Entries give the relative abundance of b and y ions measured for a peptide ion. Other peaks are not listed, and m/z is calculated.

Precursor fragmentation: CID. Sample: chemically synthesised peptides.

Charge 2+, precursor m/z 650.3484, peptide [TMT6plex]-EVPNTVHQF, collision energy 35
265.640 : 8% y4++, 294.145 : 5% y2, 359.213 : 3% b1, 431.204 : 24% y3, 458.281 : 10% b2,
503.780 : 47% b7++, 530.272 : 2% y4, 567.809 : 100% b8++, 631.320 : 1% y5, 669.377 : 3% b4,
770.425 : 11% b5, 842.416 : 9% y7, 869.493 : 64% b6, 941.484 : 1% y8, 1006.552 : 16% b7

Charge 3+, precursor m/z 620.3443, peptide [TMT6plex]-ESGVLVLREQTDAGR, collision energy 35
303.178 : 28% y3, 359.213 : 2% b1, 519.252 : 1% y5, 542.340 : 4% b8++, 602.335 : 3% b4,
606.861 : 4% b9++, 647.311 : 1% y6, 670.890 : 1% b10++, 707.394 : 1% y13++, 715.419 : 5% b5,
721.414 : 1% b11++, 750.910 : 5% y14++, 776.353 : 3% y7, 778.928 : 100% b12++, 814.487 : 8% b6,
842.957 : 8% b14++

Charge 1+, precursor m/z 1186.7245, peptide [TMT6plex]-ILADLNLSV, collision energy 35
343.254 : 2% b1, 456.338 : 8% b2, 527.375 : 9% b3, 642.402 : 51% b4, 755.486 : 22% b5,
844.477 : 2% y8, 869.529 : 52% b6, 982.613 : 100% b7, 1069.646 : 49% b8

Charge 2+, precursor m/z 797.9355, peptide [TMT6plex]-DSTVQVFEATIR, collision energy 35
288.203 : 5% y2, 345.197 : 44% b1, 368.703 : 2% y6++, 389.251 : 3% y3, 418.237 : 2% y7++,
432.229 : 24% b2, 460.288 : 70% y4, 482.267 : 1% y8++, 531.801 : 9% y9++, 533.277 : 42% b3,
589.330 : 13% y5, 625.841 : 2% y11++, 632.345 : 42% b4, 736.399 : 49% y6, 760.404 : 100% b5,
835.467 : 34% y7, 859.472 : 90% b6, 963.526 : 59% y8, 1006.541 : 46% b7, 1062.594 : 37% y9,
1135.583 : 71% b8, 1163.642 : 26% y10, 1206.620 : 27% b9, 1250.674 : 60% y11, 1307.668 : 12% b10,
1420.752 : 8% b11

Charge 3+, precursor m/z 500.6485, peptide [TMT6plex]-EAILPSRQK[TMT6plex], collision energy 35
188.642 : 5% y1++, 330.721 : 4% y3++, 359.213 : 19% b1, 374.237 : 4% y4++, 376.276 : 37% y1,
422.764 : 18% y5++, 430.250 : 19% b2, 479.306 : 35% y6++, 504.334 : 7% y2, 535.848 : 12% y7++,
543.334 : 58% b3, 562.835 : 18% b8++, 571.366 : 100% y8++, 656.418 : 81% b4, 660.435 : 2% y3,
840.503 : 4% b6, 844.520 : 9% y5

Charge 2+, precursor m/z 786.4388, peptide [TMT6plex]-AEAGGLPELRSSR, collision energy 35
262.151 : 2% y2, 301.207 : 20% b1, 349.183 : 16% y3, 430.250 : 59% b2, 479.277 : 6% y8++,
501.287 : 24% b3, 505.284 : 8% y4, 558.308 : 27% b4, 571.817 : 57% y11++, 612.351 : 12% b10++,
615.330 : 29% b5, 618.368 : 78% y5, 636.339 : 10% y12++, 655.867 : 8% b11++, 699.383 : 39% b12++,
728.414 : 94% b6, 747.411 : 37% y6, 825.467 : 4% b7, 844.464 : 29% y7, 954.509 : 100% b8,
957.548 : 4% y8, 1014.569 : 10% y9, 1067.593 : 8% b9, 1071.591 : 16% y10, 1142.628 : 55% y11,
1223.695 : 14% b10, 1271.670 : 6% y12, 1310.727 : 4% b11, 1397.759 : 24% b12

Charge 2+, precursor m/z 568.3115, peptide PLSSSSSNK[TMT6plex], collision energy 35
211.144 : 9% b2, 298.176 : 9% b3, 332.695 : 1% y4++, 376.276 : 13% y1, 385.208 : 5% b4,
419.727 : 3% y6++, 463.243 : 10% y7++, 472.240 : 7% b5, 490.319 : 34% y2, 519.785 : 14% y8++,
559.272 : 100% b6, 577.351 : 22% y3, 646.304 : 4% b7, 664.383 : 34% y4, 751.415 : 23% y5,
760.347 : 1% b8, 838.447 : 18% y6, 925.479 : 43% y7, 1038.563 : 1% y8